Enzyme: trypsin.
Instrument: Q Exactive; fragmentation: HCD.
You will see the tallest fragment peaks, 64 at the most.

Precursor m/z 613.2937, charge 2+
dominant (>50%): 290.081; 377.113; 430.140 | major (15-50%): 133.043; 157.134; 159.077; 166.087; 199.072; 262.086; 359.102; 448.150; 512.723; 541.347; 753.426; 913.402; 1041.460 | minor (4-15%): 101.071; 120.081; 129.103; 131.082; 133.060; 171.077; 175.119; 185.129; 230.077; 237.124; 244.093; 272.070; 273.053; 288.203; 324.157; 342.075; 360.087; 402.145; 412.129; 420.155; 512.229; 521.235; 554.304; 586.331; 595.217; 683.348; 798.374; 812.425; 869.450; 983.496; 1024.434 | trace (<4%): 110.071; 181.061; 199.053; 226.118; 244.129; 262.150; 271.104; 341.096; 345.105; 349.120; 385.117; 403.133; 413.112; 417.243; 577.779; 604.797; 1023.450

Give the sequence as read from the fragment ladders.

In neutral form, the 2+ precursor at m/z 613.2937 has a mass of 1224.573 Da.

The y series is read from the C-terminus and starts from water plus a proton (19.018):
y1 175.119: +156.101 = R
y2 288.203: +113.084 = L/I
y3 417.243: +129.040 = E
y4 554.304: +137.061 = H
y5 683.348: +129.044 = E
y6 798.374: +115.026 = D
y7 913.402: +115.028 = D
y8 1041.460: +128.058 = Q
Whole peptide (MH+) minus the last y ion: 184.12 = a gap that could be A + L/I

What the steps support is [184.12 Da]QDDEHELR; they leave the rest open. Any L could be I.

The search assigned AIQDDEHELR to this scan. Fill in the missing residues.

AI accounts for the 184.12 gap (calc. 184.121).
Peptide mass: 1224.573 Da (calculated).

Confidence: 99%
Interpreted peaks: 157.134 (a2); 1041.460 (y8); 512.723 (y8-NH3^2); 913.402 (y7); 512.229 (y8-H2O^2); 101.071 (imm. Q); 798.374 (y6); 1024.434 (y8-NH3); 185.129 (b2); 175.119 (y1); 521.235 (y8^2); 288.203 (y2); 554.304 (y4); 683.348 (y5); 1023.450 (y8-H2O); 417.243 (y3); 577.779 (y9^2); 110.071 (imm. H)